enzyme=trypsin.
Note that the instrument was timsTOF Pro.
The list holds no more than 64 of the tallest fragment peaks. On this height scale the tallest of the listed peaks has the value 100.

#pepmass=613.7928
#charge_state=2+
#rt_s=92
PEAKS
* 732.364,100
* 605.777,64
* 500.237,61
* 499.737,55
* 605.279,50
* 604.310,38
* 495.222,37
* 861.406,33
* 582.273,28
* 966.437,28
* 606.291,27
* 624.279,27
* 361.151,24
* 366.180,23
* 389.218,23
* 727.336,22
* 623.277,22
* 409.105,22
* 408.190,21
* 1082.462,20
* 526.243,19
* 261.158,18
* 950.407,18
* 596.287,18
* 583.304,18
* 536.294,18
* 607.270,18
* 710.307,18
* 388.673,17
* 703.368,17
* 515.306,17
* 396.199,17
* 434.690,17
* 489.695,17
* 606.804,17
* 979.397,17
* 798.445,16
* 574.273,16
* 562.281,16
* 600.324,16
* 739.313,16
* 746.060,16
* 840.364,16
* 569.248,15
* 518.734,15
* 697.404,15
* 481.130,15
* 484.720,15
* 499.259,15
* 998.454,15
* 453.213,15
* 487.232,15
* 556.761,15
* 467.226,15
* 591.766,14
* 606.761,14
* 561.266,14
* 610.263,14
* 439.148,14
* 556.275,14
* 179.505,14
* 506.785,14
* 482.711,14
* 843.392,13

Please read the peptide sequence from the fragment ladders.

The neutral mass is 1225.571 Da for the 2+ precursor at m/z 613.7928.

y series from the C-terminal end, starting value H2O + H+ (19.018):
y2 261.158: +242.140 = a gap that may be E + L/I, or K + N (this step gives no order)
y3 389.218: +128.060 = Q
y5 604.310: +215.092 = a gap that may be N + T, or Q + S (this step gives no order)
y6 732.364: +128.054 = Q
y7 861.406: +129.042 = E
y8 998.454: +137.048 = H
From: last y ion; to: whole peptide (MH+); difference: 228.12 = a gap that may be D + L/I, or E + V (this step gives no order)

b ladder (N-terminus first), start = proton (1.007):
b(n) 366.180: +365.173 = residues left unassigned
b(n) 495.222: +129.042 = E
b(n) 623.277: +128.055 = Q
b(n) 710.307: +87.030 = S
b(n) 966.437: +256.130 = a gap consistent with Q + Q
Mass difference, last b ion to MH+ minus H2O: 242.13 = a gap that may be E + L/I, or K + N (this step gives no order)

Across the two ladders, b 710.307 to the complement of y 389.218: 128.06 = Q

Sequence with mass gaps: (228.12 Da)HEQSQQ(242.140 Da).

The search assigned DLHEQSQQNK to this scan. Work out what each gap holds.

DL weighs 228.111, for the gap of 228.12.
NK weighs 242.138, for the gap of 242.140.
Whole peptide: calculated 1225.569 Da, measured 1225.571.

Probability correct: 99%
Identified fragments: {"261.158": "y2", "366.180": "b3", "389.218": "y3", "467.226": "a4", "495.222": "b4", "499.737": "y8(2+)", "500.237": "y4-NH3", "556.275": "y9(2+)", "604.310": "y5", "605.279": "parent-NH3(2+)", "605.777": "parent-NH3(2+)+i", "623.277": "b5", "710.307": "b6", "732.364": "y6", "843.392": "y7-H2O", "861.406": "y7", "966.437": "b8", "998.454": "y8"}